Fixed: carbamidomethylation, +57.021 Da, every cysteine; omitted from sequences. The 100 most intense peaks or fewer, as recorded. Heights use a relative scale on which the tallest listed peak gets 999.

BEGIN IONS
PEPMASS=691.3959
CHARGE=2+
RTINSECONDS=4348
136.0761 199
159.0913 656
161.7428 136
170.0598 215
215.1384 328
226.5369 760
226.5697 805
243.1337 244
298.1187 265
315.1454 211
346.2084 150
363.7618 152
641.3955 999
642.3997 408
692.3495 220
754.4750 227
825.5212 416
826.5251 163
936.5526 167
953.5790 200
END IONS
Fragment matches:
y3 +QAK 346.2084
y6 +PVV 641.3955
y7 +I 754.4750
y8 +A 825.5212
y9 +Q 953.5790
b2 +IE 243.1337
y9-NH3 936.5526
a2 215.1384
internal-WQ 315.1454
W immonium 159.0913
y6 M+1 642.3997
y8 M+1 826.5251
Rank 1: IEWQAIPVVQAK (confident)
Modified residues: none
Chemical formula: C65H104N16O17
Error: +0.5 ppm
Matched intensity: 60%
Precursor neutral mass: 1380.777 Da
Order taken from the database: I1-E2, P7-V9, Q10-K12

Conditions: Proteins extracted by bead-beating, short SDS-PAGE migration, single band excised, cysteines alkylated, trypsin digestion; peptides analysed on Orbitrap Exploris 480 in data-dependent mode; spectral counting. Conditions of this sample: organism: Fervidobacterium sp; strain: DSM 21710; genome: CP126500. Peptides were generated by digestion with trypsin. Recorded on Orbitrap Exploris 480.